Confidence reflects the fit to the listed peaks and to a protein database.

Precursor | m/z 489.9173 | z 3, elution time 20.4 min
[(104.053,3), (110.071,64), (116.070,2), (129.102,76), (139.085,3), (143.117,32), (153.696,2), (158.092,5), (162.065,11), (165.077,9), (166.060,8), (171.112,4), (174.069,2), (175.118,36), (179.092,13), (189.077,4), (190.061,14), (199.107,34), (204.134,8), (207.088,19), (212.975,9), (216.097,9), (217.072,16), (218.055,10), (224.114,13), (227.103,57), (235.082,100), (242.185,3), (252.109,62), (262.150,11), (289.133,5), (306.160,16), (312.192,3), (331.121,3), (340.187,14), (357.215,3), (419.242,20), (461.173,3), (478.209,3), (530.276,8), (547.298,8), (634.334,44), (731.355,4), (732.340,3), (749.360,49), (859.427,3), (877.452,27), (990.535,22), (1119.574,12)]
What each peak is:
104.053 → M immonium
110.071 → H immonium
158.092 → y1-NH3
175.118 → y1
199.107 → int. PE-CO
216.097 → int. SQ
224.114 → a2
227.103 → int. PE
235.082 → b2-NH3
242.185 → int. LK
252.109 → b2
289.133 → y2-NH3
306.160 → y2
340.187 → int. PEL
357.215 → int. LKD
419.242 → y3
461.173 → b4-NH3
478.209 → b4
530.276 → y4-NH3
547.298 → y4
634.334 → y5
731.355 → y6-H2O
732.340 → y6-NH3
749.360 → y6
877.452 → y7
990.535 → y8
1119.574 → y9
Candidate: NHPELKDSQIMR
Estimated confidence: 99%
Formula: C61H102N20O20S
Monoisotopic mass: 1466.7300 Da
Precursor error: +0.1 ppm
Intensity explained: 70%
Backbone bonds with an ion: 10 of 11
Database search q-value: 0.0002

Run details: Sample source (organism): Hyphomicrobium sp. MC8b. Differential label-free shotgun proteomics of the unsequenced dichloromethane-degrading bacterium Hyphomicrobium sp. MC8b grown with dichloromethane or methanol as sole carbon source (five biological replicates each in the study), searched against a pan-proteome database of 13 Hyphomicrobium genomes. The aim was to identify proteins needed for dichloromethane degradation, notably the DcmA dehalogenase. Recorded for this sample: strain: MC8b; material: cells; medium: mineral minimal medium; time: exponential phase; genome: PRJEB40967. Digest: trypsin. What were the spectra measured on? Q Exactive HF.